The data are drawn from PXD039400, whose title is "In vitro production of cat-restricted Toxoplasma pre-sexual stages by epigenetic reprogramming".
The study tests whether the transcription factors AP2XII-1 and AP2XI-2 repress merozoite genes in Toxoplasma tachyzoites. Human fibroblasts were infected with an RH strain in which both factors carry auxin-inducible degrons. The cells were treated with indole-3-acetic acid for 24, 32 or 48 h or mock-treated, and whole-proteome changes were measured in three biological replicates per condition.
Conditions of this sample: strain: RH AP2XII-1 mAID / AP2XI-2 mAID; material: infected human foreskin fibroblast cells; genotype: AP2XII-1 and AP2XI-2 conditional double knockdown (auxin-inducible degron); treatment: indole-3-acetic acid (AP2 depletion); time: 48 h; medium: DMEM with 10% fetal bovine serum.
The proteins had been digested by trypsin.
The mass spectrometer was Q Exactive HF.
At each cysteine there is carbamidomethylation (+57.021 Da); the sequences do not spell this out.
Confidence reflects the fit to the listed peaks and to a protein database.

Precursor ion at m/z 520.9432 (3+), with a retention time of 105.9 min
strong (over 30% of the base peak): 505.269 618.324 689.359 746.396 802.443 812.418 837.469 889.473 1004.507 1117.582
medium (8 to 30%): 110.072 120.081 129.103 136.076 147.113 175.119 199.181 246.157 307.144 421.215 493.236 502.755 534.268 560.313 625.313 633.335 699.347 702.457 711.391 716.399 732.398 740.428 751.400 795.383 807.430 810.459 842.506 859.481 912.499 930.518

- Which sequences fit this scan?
  1) LLGCLDSLAADEKR (0.99)

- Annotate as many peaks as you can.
  * 175.12 = y1
* 199.18 = a2
* 502.76 = y9²⁺
* 618.32 = y5
* 689.36 = y6
* 802.44 = y7
* 889.47 = y8
* 1004.51 = y9
* 1117.58 = y10